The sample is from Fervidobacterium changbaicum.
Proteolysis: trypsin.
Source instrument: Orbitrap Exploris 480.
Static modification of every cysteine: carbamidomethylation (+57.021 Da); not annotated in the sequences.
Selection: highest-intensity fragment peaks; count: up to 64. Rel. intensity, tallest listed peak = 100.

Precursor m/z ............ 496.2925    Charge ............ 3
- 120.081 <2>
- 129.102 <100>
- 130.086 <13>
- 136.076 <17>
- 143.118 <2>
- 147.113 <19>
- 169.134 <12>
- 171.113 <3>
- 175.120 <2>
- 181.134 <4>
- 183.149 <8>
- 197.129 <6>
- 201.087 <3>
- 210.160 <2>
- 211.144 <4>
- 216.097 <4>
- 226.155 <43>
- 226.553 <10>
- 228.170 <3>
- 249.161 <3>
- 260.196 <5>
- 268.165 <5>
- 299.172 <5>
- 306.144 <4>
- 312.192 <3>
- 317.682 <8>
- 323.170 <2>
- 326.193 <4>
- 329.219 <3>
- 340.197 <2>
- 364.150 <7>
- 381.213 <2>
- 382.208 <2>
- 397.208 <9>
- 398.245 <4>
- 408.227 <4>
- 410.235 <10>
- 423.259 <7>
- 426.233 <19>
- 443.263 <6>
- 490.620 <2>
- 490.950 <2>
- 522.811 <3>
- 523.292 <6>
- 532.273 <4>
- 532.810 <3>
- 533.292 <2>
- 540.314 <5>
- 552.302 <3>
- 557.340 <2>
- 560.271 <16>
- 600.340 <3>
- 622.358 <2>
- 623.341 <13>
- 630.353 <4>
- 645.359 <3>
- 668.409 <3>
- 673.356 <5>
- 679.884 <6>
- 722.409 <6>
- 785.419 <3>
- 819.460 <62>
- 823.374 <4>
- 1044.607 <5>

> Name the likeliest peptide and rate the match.
KVTNPKPVAEYIK
Confidence in the match: 0.99
Close rivals: none close

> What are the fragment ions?
- 129.102: y1-H2O
- 130.086: y1-NH3
- 136.076: Y immonium
- 143.118: VA-CO internal
- 147.113: y1
- 169.134: PV-CO internal
- 171.113: VA internal
- 197.129: PV internal
- 201.087: AE internal
- 210.160: b2-H2O
- 211.144: b2-NH3
- 216.097: TN internal
- 226.155: PK internal
- 228.170: b2
- 260.196: y2
- 268.165: PVA internal
- 312.192: b3-NH3
- 326.193: b6-NH3++
- 329.219: b3
- 340.197: NPK internal
- 364.150: AEY internal
- 397.208: PVAE internal
- 410.235: y7++
- 423.259: y3
- 426.233: b4-NH3
- 443.263: b4
- 490.620: prec-NH3+++
- 490.950: prec-NH3+++ M+1
- 522.811: y9++
- 523.292: b5-NH3
- 532.810: b10++
- 540.314: b5
- 552.302: y4
- 560.271: PVAEY internal
- 622.358: PKPVAE internal
- 623.341: y5
- 630.353: y11++
- 668.409: b6
- 673.356: PVAEYI internal
- 679.884: y12++
- 722.409: y6
- 819.460: y7
- 1044.607: y9

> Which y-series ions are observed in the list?
y1, y2, y3, y4, y5, y6, y7, y9, y11 and y12.

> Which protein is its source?
Pyruvate ferredoxin oxidoreductase (CBS1_03510, A0ABX5QR03), residues 267 to 279.

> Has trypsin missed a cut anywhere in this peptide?
Yes: after K1 (1 in all).

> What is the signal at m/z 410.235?
The m/z 410.235 peak is y7++, meaning the last 7 residues (PVAEYIK), charge 2+.